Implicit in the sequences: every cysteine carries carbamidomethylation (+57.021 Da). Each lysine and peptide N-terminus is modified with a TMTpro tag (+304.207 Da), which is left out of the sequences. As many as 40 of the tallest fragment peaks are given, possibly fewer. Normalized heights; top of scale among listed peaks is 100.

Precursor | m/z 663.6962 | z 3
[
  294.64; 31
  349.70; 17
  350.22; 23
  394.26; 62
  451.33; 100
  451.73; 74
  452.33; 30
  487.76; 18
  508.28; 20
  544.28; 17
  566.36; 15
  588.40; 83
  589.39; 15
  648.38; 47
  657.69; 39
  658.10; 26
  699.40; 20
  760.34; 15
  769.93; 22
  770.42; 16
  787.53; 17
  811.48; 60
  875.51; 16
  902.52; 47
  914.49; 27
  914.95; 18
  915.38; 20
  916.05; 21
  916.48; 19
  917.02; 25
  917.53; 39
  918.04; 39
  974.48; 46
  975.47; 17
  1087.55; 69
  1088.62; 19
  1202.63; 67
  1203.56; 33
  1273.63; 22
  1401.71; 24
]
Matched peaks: 451.33 y1 +K | 588.40 y2 +H | 294.64 y2++ | 787.53 y4 +AQ | 902.52 y5 +N(+0.98) | 451.73 y5++ | 508.28 y6++ +L | 648.38 b3 +SQQ | 811.48 b4 +Y | 974.48 b5 +Y | 487.76 b5++ | 1087.55 b6 +L | 544.28 b6++ | 1202.63 b7 +N(+0.98) | 1273.63 b8 +A | 1401.71 b9 +Q | 769.93 b10++ +H | 699.40 y3-NH3 | 657.69 precursor-H2O+++ | 589.39 y2 isotope | 975.47 b5 isotope | 1088.62 b6 isotope | 1203.56 b7 isotope
First choice: SQQYYLN(+0.98)AQHK - 0.99
Chemical formula: C77[13C]14H139N19[15N]4O26
Theoretical neutral mass: 1988.0613 Da
Backbone bonds with an ion: 8 of 10
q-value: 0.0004
Measured neutral mass: 1988.067 Da

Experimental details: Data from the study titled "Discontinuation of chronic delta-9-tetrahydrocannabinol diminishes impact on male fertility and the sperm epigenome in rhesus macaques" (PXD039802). The sample analysed here came from Macaca mulatta. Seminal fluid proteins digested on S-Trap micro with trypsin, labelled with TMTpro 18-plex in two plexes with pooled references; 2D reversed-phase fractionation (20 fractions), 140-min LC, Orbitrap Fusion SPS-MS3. Sample details: run type: fraction series; material: seminal fluid; mixed conditions: pre-THC, moderate THC, heavy THC and post-discontinuation samples plus pooled reference. Protease for the digest: trypsin. What were the spectra measured on? Orbitrap Fusion. Fragment tolerance: 0.5 m/z.